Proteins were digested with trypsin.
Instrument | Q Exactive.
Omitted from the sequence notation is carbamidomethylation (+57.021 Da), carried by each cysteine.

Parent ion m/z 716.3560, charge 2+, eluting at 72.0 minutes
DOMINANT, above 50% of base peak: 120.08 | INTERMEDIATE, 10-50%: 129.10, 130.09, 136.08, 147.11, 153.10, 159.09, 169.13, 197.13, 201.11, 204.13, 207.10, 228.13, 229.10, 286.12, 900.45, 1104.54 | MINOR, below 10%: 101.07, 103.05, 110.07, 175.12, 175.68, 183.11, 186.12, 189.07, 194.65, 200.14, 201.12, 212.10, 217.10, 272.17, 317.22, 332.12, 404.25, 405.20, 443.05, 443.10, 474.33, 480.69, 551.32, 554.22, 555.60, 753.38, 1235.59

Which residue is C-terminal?
Lysine, K.

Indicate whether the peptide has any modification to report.
None.

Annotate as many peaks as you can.
147.11 (y1 +K) | 204.13 (y2 +G) | 317.22 (y3 +L) | 404.25 (y4 +S) | 551.32 (y5 +F) | 753.38 (y7 +SD) | 900.45 (y8 +F) | 1104.54 (y10 +GF) | 1235.59 (y11 +M) | 197.13 (b2 +VP) | 129.10 (y1-H2O) | 130.09 (y1-NH3) | 186.12 (y2-H2O) | 169.13 (a2) | 183.11 (int SL-H2O) | 189.07 (int MG) | 201.11 (int PM-CO) | 201.12 (int SL) | 229.10 (int PM) | 286.12 (int PMG) | 120.08 (imm(F))

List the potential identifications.
VPMGFFSDFSLGK
Probability: 99%

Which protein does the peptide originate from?
ABC transporter ATP-binding protein (FUT82_03875, A0AAE6IS13, Treponema phagedenis), residues 104 to 116; the same sequence is also encoded elsewhere (other genes: 1).

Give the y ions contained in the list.
y1, y2, y3, y4, y5, y7, y8, y10 and y11.

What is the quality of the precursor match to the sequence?
Expected m/z 716.3525; deviation +4.9 ppm.

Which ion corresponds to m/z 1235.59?
You are looking at y11 at m/z 1235.59, which corresponds to the last 11 residues (MGFFSDFSLGK), charge 1+.